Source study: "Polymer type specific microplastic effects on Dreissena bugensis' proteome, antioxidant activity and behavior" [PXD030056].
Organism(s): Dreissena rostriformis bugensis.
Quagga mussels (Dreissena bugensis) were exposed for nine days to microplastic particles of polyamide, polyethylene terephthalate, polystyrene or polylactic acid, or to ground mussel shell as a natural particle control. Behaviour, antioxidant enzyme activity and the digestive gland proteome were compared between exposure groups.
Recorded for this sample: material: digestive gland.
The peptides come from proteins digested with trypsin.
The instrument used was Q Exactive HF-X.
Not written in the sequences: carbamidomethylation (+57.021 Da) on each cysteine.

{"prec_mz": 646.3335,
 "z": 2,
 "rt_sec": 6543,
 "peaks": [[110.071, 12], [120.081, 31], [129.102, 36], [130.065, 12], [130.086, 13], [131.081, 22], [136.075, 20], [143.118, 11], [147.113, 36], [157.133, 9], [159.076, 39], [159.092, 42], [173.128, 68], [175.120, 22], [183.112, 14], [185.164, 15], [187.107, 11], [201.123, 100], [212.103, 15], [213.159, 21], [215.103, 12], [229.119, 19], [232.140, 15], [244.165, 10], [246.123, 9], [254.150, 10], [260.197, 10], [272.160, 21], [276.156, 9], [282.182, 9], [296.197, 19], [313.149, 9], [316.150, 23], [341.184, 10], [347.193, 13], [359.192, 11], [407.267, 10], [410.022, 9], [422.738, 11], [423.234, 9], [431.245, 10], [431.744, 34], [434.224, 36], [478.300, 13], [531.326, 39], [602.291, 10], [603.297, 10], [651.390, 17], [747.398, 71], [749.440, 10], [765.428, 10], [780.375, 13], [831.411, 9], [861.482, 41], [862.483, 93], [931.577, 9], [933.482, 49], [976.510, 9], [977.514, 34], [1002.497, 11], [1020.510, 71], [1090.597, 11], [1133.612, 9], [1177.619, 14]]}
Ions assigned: 175.12 y1, 232.14 y2, 531.33 y5, 747.40 y7, 933.48 y8, 1020.51 y9, 159.08 b2, 272.16 b3, 359.19 b4, 1002.50 y9-H2O, 254.15 b3-H2O, 341.18 b4-H2O, 131.08 a2, 244.17 a3, 316.15 internal DSL, 159.09 imm. W
Top candidate: SALSWTDSLVGR
How sure: very strong
Modified residues: none
Monoisotopic mass: 1290.6568 Da
Precursor error: -3.4 ppm
Intensity explained: 33%
Residues whose order the peaks leave open: S1-A2, T6-D7, S8-V10